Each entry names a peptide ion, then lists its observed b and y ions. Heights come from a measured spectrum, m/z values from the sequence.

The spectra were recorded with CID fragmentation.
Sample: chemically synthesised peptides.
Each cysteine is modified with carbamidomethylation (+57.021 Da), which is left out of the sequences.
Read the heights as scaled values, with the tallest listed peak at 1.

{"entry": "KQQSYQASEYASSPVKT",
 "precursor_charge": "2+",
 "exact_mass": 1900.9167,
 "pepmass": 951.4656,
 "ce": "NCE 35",
 "ions": {"347.229": [0.004, "y3"], "385.219": [0.070, "b3"], "444.282": [0.497, "y4"], "461.225": [0.008, "b8++"], "472.251": [0.123, "b4"], "491.248": [0.020, "y9++"], "531.314": [0.240, "y5"], "570.283": [0.042, "y11++"], "607.278": [0.052, "b10++"], "618.346": [0.431, "y6"], "634.312": [0.050, "y12++"], "635.315": [0.243, "b5"], "642.796": [0.030, "b11++"], "686.312": [0.006, "b12++"], "689.383": [0.668, "y7"], "729.828": [0.073, "b13++"], "759.360": [0.033, "y14++"], "763.373": [0.260, "b6"], "778.355": [0.017, "b14++"], "823.389": [0.011, "y15++"], "827.889": [0.087, "b15++"], "834.410": [0.419, "b7"], "852.446": [0.596, "y8"], "887.418": [0.450, "y16++"], "891.936": [0.212, "b16++"], "921.442": [0.207, "b8"], "981.489": [0.233, "y9"], "1050.485": [0.463, "b9"], "1068.521": [0.957, "y10"], "1139.558": [1.000, "y11"], "1213.548": [0.434, "b10"], "1267.616": [0.677, "y12"], "1284.585": [0.588, "b11"], "1371.618": [0.364, "b12"], "1430.680": [0.298, "y13"], "1458.650": [0.939, "b13"], "1517.712": [0.651, "y14"], "1555.702": [0.014, "b14"], "1645.770": [0.415, "y15"], "1654.771": [0.401, "b15"], "1773.829": [0.094, "y16"]}}

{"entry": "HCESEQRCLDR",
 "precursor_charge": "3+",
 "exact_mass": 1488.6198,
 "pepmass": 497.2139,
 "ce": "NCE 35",
 "ions": {"149.552": [0.004, "b2++"], "175.119": [0.137, "y1"], "214.073": [0.003, "b3++"], "257.589": [0.017, "b4++"], "282.134": [0.011, "y4++"], "290.146": [0.043, "y2"], "298.097": [0.101, "b2"], "322.111": [0.014, "b5++"], "360.185": [0.011, "y5++"], "386.140": [0.017, "b6++"], "403.230": [0.024, "y3"], "424.214": [0.529, "y6++"], "427.139": [0.057, "b3"], "488.735": [0.173, "y7++"], "514.171": [0.021, "b4"], "532.251": [0.221, "y8++"], "544.206": [0.018, "b8++"], "563.261": [0.078, "y4"], "596.772": [0.183, "y9++"], "600.748": [0.037, "b9++"], "643.214": [0.165, "b5"], "658.261": [0.480, "b10++"], "676.788": [1.000, "y10++"], "719.362": [0.002, "y5"], "771.273": [0.003, "b6"], "847.420": [0.009, "y6"], "976.463": [0.001, "y7"]}}

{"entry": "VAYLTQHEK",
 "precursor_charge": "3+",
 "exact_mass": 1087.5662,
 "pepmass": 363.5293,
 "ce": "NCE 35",
 "ions": {"147.113": [0.003, "y1"], "171.113": [0.094, "b2"], "207.111": [0.004, "y3++"], "271.140": [0.001, "y4++"], "276.155": [0.006, "y2"], "321.664": [0.015, "y5++"], "334.176": [0.007, "b3"], "378.206": [0.036, "y6++"], "407.216": [0.001, "b7++"], "413.214": [0.008, "y3"], "447.260": [0.003, "b4"], "459.738": [1.000, "y7++"], "471.738": [0.004, "b8++"], "495.256": [0.558, "y8++"], "541.273": [0.006, "y4"], "548.308": [0.001, "b5"], "642.321": [0.036, "y5"], "676.366": [0.001, "b6"], "755.405": [0.007, "y6"], "813.425": [0.001, "b7"], "918.468": [0.001, "y7"]}}

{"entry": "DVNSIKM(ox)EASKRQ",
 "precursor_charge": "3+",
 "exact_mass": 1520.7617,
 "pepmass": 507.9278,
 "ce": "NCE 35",
 "ions": {"147.076": [0.004, "y1"], "152.092": [0.001, "y2++"], "215.103": [0.078, "b2"], "216.140": [0.014, "y3++"], "259.656": [0.016, "y4++"], "295.174": [0.063, "y5++"], "303.178": [0.019, "y2"], "329.146": [0.022, "b3"], "329.182": [0.022, "b6++"], "359.696": [0.005, "y6++"], "402.700": [0.003, "b7++"], "416.178": [0.041, "b4"], "431.272": [0.180, "y3"], "433.213": [0.046, "y7++"], "467.221": [0.033, "b8++"], "497.261": [0.199, "y8++"], "518.305": [0.092, "y4"], "529.262": [0.009, "b5"], "546.255": [0.009, "b10++"], "553.803": [0.087, "y9++"], "589.342": [0.055, "y5"], "597.319": [0.176, "y10++"], "610.303": [0.001, "b11++"], "654.340": [1.000, "y11++"], "657.357": [0.012, "b6"], "688.354": [0.048, "b12++"], "718.384": [0.020, "y6"], "804.392": [0.006, "b7"], "865.420": [0.016, "y7"], "933.435": [0.024, "b8"], "993.515": [0.004, "y8"], "1004.472": [0.002, "b9"], "1091.504": [0.001, "b10"], "1193.631": [0.001, "y10"], "1219.599": [0.001, "b11"]}}

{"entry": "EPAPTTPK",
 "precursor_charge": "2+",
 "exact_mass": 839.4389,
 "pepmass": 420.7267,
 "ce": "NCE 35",
 "ions": {"147.113": [0.020, "y1"], "223.634": [0.001, "y4++"], "227.103": [0.012, "b2"], "244.166": [0.671, "y2"], "272.160": [0.306, "y5++"], "307.679": [0.310, "y6++"], "345.213": [0.293, "y3"], "356.205": [0.008, "y7++"], "395.193": [0.008, "b4"], "446.261": [0.131, "y4"], "496.240": [0.009, "b5"], "543.314": [1.000, "y5"], "597.288": [0.003, "b6"], "614.351": [0.109, "y6"], "694.341": [0.002, "b7"], "711.404": [0.002, "y7"]}}

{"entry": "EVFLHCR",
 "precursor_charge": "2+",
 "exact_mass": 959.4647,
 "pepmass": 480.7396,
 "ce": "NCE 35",
 "ions": {"175.119": [0.018, "y1"], "229.118": [0.057, "b2"], "293.150": [0.046, "y4++"], "313.668": [0.001, "b5++"], "335.150": [0.177, "y2"], "366.684": [0.363, "y5++"], "376.187": [0.060, "b3"], "393.684": [0.001, "b6++"], "416.218": [0.076, "y6++"], "472.209": [1.000, "y3"], "489.271": [0.009, "b4"], "585.293": [0.176, "y4"], "626.330": [0.039, "b5"], "732.361": [0.241, "y5"], "786.360": [0.014, "b6"], "831.429": [0.004, "y6"]}}

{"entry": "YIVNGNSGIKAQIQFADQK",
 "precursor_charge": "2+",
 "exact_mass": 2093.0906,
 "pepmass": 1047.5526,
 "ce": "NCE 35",
 "ions": {"376.223": [0.070, "b3"], "390.198": [0.161, "y3"], "461.235": [0.109, "y4"], "490.266": [0.063, "b4"], "524.775": [0.088, "y9++"], "547.287": [0.040, "b5"], "559.304": [0.006, "b11++"], "608.304": [0.374, "y5"], "623.333": [0.009, "b12++"], "645.364": [0.082, "y11++"], "661.330": [0.140, "b6"], "717.391": [0.026, "y13++"], "736.362": [0.393, "y6"], "743.904": [0.082, "b14++"], "748.362": [0.195, "b7"], "774.412": [0.163, "y14++"], "802.923": [0.179, "y15++"], "805.384": [0.207, "b8"], "817.438": [0.091, "b15++"], "849.446": [0.281, "y7"], "852.957": [0.041, "b16++"], "859.945": [0.699, "y16++"], "909.479": [0.759, "y17++"], "910.471": [0.178, "b17++"], "977.505": [0.317, "y8"], "1048.542": [0.005, "y9"], "1117.600": [0.181, "b11"], "1176.637": [0.533, "y10"], "1245.659": [0.215, "b12"], "1289.721": [0.104, "y11"], "1346.743": [0.189, "y12"], "1358.743": [0.273, "b13"], "1433.775": [0.230, "y13"], "1486.801": [0.148, "b14"], "1547.818": [0.038, "y14"], "1604.839": [0.051, "y15"], "1633.870": [0.085, "b15"], "1704.907": [0.203, "b16"], "1718.882": [0.128, "y16"], "1817.950": [0.027, "y17"], "1819.934": [1.000, "b17"], "1931.035": [0.009, "y18"], "1947.992": [0.039, "b18"]}}

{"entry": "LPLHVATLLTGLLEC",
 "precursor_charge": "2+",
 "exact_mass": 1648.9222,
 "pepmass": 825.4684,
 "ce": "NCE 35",
 "ions": {"308.091": [0.161, "y2"], "324.228": [0.006, "b3"], "421.175": [0.255, "y3"], "423.266": [0.005, "b8++"], "461.287": [0.025, "b4"], "530.332": [0.009, "b10++"], "534.259": [0.040, "y4"], "558.842": [0.211, "b11++"], "560.355": [0.087, "b5"], "591.281": [0.156, "y5"], "615.384": [0.417, "b12++"], "631.393": [0.143, "b6"], "663.858": [0.060, "y12++"], "671.926": [0.256, "b13++"], "692.328": [0.504, "y6"], "720.400": [0.005, "y13++"], "732.440": [0.159, "b7"], "736.448": [0.705, "b14++"], "768.926": [0.046, "y14++"], "805.412": [0.311, "y7"], "845.524": [0.472, "b8"], "918.496": [0.101, "y8"], "958.608": [0.794, "b9"], "1019.544": [0.097, "y9"], "1059.656": [0.455, "b10"], "1090.581": [0.048, "y10"], "1116.678": [0.240, "b11"], "1189.650": [0.016, "y11"], "1229.762": [1.000, "b12"], "1326.709": [0.026, "y12"], "1342.846": [0.906, "b13"], "1439.793": [0.005, "y13"], "1471.888": [0.295, "b14"], "1536.845": [0.001, "y14"]}}

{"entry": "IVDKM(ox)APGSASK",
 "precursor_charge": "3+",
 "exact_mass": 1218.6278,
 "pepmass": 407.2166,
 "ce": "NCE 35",
 "ions": {"147.113": [0.069, "y1"], "153.095": [0.001, "y3++"], "196.611": [0.001, "y4++"], "213.160": [0.180, "b2"], "225.121": [0.004, "y5++"], "228.644": [0.004, "b4++"], "234.145": [0.006, "y2"], "273.648": [0.206, "y6++"], "302.162": [0.017, "b5++"], "305.182": [0.022, "y3"], "309.166": [0.018, "y7++"], "328.187": [0.050, "b3"], "337.681": [0.173, "b6++"], "386.207": [0.141, "b7++"], "392.214": [0.050, "y4"], "414.718": [0.007, "b8++"], "446.731": [0.053, "y9++"], "449.235": [0.081, "y5"], "456.282": [0.011, "b4"], "458.234": [0.026, "b9++"], "493.752": [0.017, "b10++"], "504.245": [1.000, "y10++"], "546.288": [0.318, "y6"], "553.779": [0.426, "y11++"], "603.317": [0.012, "b5"], "617.325": [0.017, "y7"], "674.354": [0.067, "b6"], "764.361": [0.010, "y8"], "771.407": [0.002, "b7"], "828.428": [0.001, "b8"], "915.460": [0.001, "b9"], "986.498": [0.001, "b10"]}}

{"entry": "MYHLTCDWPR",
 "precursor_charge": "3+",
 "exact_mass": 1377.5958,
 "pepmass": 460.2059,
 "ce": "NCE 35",
 "ions": {"136.589": [0.016, "y2++"], "175.119": [0.168, "y1"], "229.629": [0.054, "y3++"], "272.172": [0.576, "y2"], "273.131": [0.079, "b4++"], "287.143": [0.052, "y4++"], "295.111": [0.050, "b2"], "323.655": [0.150, "b5++"], "367.158": [0.196, "y5++"], "403.670": [0.218, "b6++"], "417.682": [0.152, "y6++"], "432.170": [0.341, "b3"], "458.251": [0.018, "y3"], "461.183": [0.004, "b7++"], "474.224": [0.037, "y7++"], "542.753": [0.083, "y8++"], "545.254": [0.252, "b4"], "554.223": [0.318, "b8++"], "573.278": [0.576, "y4"], "602.749": [0.037, "b9++"], "624.285": [1.000, "y9++"], "646.302": [0.142, "b5"], "733.309": [0.160, "y5"], "806.332": [0.036, "b6"], "834.356": [0.026, "y6"], "921.359": [0.097, "b7"], "947.440": [0.023, "y7"], "1107.439": [0.006, "b8"]}}

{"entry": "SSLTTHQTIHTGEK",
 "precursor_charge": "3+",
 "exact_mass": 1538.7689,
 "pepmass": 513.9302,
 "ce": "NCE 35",
 "ions": {"147.113": [0.018, "y1"], "167.092": [0.001, "y3++"], "175.071": [0.105, "b2"], "217.616": [0.001, "y4++"], "276.155": [0.005, "y2"], "286.145": [0.055, "y5++"], "288.155": [0.027, "b3"], "314.158": [0.003, "b6++"], "333.177": [0.023, "y3"], "342.687": [0.014, "y6++"], "389.203": [0.046, "b4"], "393.211": [0.023, "y7++"], "428.712": [0.026, "b8++"], "434.225": [0.078, "y4"], "457.241": [0.041, "y8++"], "485.254": [0.217, "b9++"], "490.251": [0.026, "b5"], "525.770": [0.163, "y9++"], "553.783": [0.068, "b10++"], "571.283": [0.177, "y5"], "576.294": [0.304, "y10++"], "604.307": [0.022, "b11++"], "626.818": [0.914, "y11++"], "627.310": [0.484, "b6"], "632.818": [0.022, "b12++"], "683.360": [1.000, "y12++"], "684.367": [0.667, "y6"], "697.339": [0.240, "b13++"], "726.876": [0.222, "y13++"], "755.368": [0.011, "b7"], "785.415": [0.045, "y7"], "856.416": [0.032, "b8"], "913.474": [0.031, "y8"], "969.500": [0.015, "b9"], "1050.533": [0.005, "y9"], "1106.559": [0.005, "b10"], "1151.580": [0.001, "y10"]}}

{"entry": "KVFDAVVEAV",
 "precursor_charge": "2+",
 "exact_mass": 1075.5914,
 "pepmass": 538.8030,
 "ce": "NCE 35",
 "ions": {"189.123": [0.099, "y2"], "228.171": [0.007, "b2"], "281.155": [0.019, "b5++"], "318.166": [0.111, "y3"], "375.239": [0.031, "b3"], "380.224": [0.019, "b7++"], "417.234": [0.239, "y4"], "444.745": [0.218, "b8++"], "480.263": [1.000, "b9++"], "490.266": [0.029, "b4"], "516.303": [0.078, "y5"], "561.303": [0.091, "b5"], "587.340": [0.012, "y6"], "660.372": [0.379, "b6"], "702.367": [0.023, "y7"], "759.440": [0.337, "b7"], "849.435": [0.013, "y8"], "888.483": [0.372, "b8"], "948.504": [0.001, "y9"], "959.520": [0.337, "b9"]}}

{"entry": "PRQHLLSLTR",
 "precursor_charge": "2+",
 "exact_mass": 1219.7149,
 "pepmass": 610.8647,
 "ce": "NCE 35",
 "ions": {"175.119": [0.040, "y1"], "254.161": [0.169, "b2"], "276.167": [0.041, "y2"], "295.187": [0.006, "y5++"], "316.685": [0.030, "b5++"], "373.227": [0.070, "b6++"], "382.220": [0.049, "b3"], "389.251": [0.048, "y3"], "416.743": [0.057, "b7++"], "420.259": [0.026, "y7++"], "473.285": [0.046, "b8++"], "476.283": [0.190, "y4"], "484.288": [0.012, "y8++"], "519.279": [0.083, "b4"], "523.809": [0.092, "b9++"], "562.338": [1.000, "y9++"], "589.367": [0.475, "y5"], "632.363": [0.092, "b5"], "702.451": [0.162, "y6"], "745.447": [0.162, "b6"], "832.479": [0.036, "b7"], "839.510": [0.250, "y7"], "945.563": [0.105, "b8"], "967.568": [0.388, "y8"], "1046.611": [0.100, "b9"], "1123.669": [0.003, "y9"]}}

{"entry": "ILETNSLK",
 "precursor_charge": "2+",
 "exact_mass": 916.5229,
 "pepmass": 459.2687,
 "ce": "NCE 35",
 "ions": {"147.113": [0.005, "y1"], "227.175": [0.266, "b2"], "231.140": [0.002, "y4++"], "260.197": [0.005, "y2"], "346.185": [0.004, "y6++"], "347.229": [0.007, "y3"], "356.218": [0.037, "b3"], "402.727": [0.019, "y7++"], "562.320": [0.116, "y5"], "571.309": [0.003, "b5"], "658.341": [0.002, "b6"], "691.362": [1.000, "y6"], "771.425": [0.009, "b7"], "804.446": [0.117, "y7"]}}